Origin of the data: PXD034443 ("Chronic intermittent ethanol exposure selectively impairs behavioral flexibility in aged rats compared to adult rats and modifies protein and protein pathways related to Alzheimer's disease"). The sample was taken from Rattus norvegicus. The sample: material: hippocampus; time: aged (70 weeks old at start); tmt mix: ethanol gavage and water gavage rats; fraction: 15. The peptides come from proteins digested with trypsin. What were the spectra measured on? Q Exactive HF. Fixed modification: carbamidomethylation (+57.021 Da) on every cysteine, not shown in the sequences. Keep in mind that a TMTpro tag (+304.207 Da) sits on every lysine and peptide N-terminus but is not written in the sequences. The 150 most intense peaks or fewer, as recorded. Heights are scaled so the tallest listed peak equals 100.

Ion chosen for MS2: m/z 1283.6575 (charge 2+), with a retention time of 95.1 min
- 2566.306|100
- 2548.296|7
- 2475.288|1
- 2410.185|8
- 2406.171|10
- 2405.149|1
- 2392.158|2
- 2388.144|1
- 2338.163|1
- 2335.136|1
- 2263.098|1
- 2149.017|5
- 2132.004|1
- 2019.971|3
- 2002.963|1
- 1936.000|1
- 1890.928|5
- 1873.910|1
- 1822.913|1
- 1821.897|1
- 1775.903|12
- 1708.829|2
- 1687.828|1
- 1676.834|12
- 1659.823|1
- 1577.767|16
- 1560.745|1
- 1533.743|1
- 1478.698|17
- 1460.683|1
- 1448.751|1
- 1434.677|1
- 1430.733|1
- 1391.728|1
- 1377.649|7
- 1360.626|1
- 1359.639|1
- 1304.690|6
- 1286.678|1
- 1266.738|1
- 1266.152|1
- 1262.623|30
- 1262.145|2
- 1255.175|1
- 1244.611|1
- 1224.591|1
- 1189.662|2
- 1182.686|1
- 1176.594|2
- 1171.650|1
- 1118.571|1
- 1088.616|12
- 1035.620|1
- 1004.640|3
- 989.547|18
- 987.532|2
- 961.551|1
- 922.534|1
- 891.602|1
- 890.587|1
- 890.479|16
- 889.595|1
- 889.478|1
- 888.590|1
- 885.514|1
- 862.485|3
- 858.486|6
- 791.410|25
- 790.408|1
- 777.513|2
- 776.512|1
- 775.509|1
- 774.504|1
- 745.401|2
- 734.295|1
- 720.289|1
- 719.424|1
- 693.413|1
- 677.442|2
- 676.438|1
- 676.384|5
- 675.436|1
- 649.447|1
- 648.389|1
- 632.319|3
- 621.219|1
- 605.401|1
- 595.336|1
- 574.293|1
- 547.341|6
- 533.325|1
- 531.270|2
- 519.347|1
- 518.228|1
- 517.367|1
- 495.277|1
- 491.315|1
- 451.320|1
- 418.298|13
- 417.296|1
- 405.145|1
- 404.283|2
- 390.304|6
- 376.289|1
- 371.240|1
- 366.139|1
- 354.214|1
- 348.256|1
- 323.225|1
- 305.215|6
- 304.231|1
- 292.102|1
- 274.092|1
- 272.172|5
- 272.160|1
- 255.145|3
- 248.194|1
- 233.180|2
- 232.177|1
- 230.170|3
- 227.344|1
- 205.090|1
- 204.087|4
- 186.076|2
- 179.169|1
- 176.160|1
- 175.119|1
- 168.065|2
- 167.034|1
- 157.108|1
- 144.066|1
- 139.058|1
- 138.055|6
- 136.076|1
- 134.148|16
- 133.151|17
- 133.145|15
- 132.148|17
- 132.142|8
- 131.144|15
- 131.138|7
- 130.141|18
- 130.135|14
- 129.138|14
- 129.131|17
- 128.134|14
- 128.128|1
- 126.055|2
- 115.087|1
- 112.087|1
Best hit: IEEDVVVTDSGMELLTCVPR
Est. probability: 0.99
Mods: only the fixed ones
Molecular formula: C103[13C]7H185N25[15N]2O38S2
Mass error: +0.5 ppm
Backbone bonds with an ion: 19 of 19
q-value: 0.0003
Source protein: Xaa-Pro dipeptidase (Pepd, Q5I0D7)
Precursor neutral mass: 2565.300 Da
Order not shown by the fragments: none
What each peak is: y1 = 175.119, y2 = 272.172, y3 = 371.240, y4 = 531.270, y5 = 632.319, y6 = 745.401, y7 = 858.486, y8 = 987.532, y9 = 1118.571, y11 = 1262.623, y12 = 1377.649, y13 = 1478.698, y14 = 1577.767, y15 = 1676.834, y16 = 1775.903, y17 = 1890.928, y18 = 2019.971, y19 = 2149.017, b1 = 418.298, b2 = 547.341, b3 = 676.384, b4 = 791.410, b5 = 890.479, b6 = 989.547, b7 = 1088.616, b8 = 1189.662, b9 = 1304.690, b10 = 1391.728, b11 = 1448.751, b13 = 1708.829, b14 = 1821.897, y1-H2O = 157.108, y2-NH3 = 255.145, y3-NH3 = 354.214, y11-H2O = 1244.611, y12-H2O = 1359.639, y12-NH3 = 1360.626, y13-H2O = 1460.683, y14-NH3 = 1560.745, y17-NH3 = 1873.910, y18-NH3 = 2002.963, y19-NH3 = 2132.004, b8-H2O = 1171.650, b9-H2O = 1286.678, b11-H2O = 1430.733, a1 = 390.304, a2 = 519.347, a3 = 648.389, a5 = 862.485, a6 = 961.551, prec = 2566.306, internal SGME = 405.145, R-NH3 immonium = 112.087, whole tag = 305.215, tag reporter = 128.128, tag reporter = 128.134, tag reporter = 129.131, tag reporter = 129.138, tag reporter = 130.135, tag reporter = 130.141, tag reporter = 131.138, tag reporter = 131.144, tag reporter = 132.142, tag reporter = 132.148, tag reporter = 133.145, tag reporter = 133.151, tag reporter = 134.148, b14 isotope = 1822.913